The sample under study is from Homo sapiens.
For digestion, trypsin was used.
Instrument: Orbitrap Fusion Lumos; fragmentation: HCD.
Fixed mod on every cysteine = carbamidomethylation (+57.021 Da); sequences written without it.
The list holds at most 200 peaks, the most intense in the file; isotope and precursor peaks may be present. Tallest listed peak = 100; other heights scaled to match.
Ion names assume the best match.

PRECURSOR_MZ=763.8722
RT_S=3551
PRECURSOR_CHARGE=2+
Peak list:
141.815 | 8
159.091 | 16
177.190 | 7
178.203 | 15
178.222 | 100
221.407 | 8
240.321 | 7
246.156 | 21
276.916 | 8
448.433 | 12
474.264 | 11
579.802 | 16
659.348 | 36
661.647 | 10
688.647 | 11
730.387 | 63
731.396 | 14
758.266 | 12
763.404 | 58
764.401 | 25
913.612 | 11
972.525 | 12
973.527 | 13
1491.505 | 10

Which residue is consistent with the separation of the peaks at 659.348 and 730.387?
With a residue mass of 71.037, alanine (A) matches the gap of 71.039.

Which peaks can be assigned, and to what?
imm(W) (159.091), y2 (246.156), y4 (474.264), y9^2 (579.802), y6 (659.348), y7 (730.387), y7+i (731.396), y8 (972.525), y8+i (973.527)

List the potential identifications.
[Gln->pyro-Glu]-QAADWK[GG]AGQLDAR
Estimated confidence: firm, 99%
Other contenders: none

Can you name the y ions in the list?
y2, y4, y6, y7, y8 and y9.